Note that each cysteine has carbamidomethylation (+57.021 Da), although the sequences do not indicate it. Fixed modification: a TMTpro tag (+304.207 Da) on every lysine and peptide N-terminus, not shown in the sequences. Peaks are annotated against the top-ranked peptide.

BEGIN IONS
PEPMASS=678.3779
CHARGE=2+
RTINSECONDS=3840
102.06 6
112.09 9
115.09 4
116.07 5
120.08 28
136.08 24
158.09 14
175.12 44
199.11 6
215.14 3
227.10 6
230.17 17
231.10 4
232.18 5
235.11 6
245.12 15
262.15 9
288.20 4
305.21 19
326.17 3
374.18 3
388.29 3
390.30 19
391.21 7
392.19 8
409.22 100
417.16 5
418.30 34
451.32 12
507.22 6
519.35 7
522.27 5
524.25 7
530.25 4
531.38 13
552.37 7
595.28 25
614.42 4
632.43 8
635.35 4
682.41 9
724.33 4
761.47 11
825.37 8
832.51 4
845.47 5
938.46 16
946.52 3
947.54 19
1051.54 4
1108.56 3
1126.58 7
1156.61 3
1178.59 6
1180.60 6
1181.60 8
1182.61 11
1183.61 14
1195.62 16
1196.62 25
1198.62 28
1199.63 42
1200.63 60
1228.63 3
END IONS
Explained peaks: y1 +R 175.12 | y2 +S 262.15 | y3 +F 409.22 | y4 +D 524.25 | y5 +A 595.28 | y6 +E 724.33 | y7 +T 825.37 | y8 +L 938.46 | b1 +I 418.30 | b2 +L 531.38 | b3 +T 632.43 | b4 +E 761.47 | b5 +A 832.51 | b6 +D 947.54 | y1-17 158.09 | y2-17 245.12 | y3-18 391.21 | y3-17 392.19 | y4-17 507.22 | b3-18 614.42 | a1 390.30 | internal LT 215.14 | internal TE 231.10 | internal FS 235.11 | internal TEAD 417.16 | E immonium 102.06 | R-17 immonium 112.09 | F immonium 120.08 | tag ion 305.21
Matches:
* ILTEADFSR (99%)
Modified residues: only the fixed ones; Elemental formula: C54[13C]7H99N13[15N]2O19; Calculated monoisotopic mass: 1354.7417 Da; Precursor error: -0.3 ppm; Explained intensity: 55%; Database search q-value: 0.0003; Species: Arabidopsis thaliana; Observed mass: 1354.741 Da

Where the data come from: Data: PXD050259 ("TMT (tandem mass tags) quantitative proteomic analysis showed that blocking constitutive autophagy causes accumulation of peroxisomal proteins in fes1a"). Sample source (organism): Arabidopsis thaliana. Cleaved with trypsin. MS instrument: Q Exactive HF | fragmentation: HCD.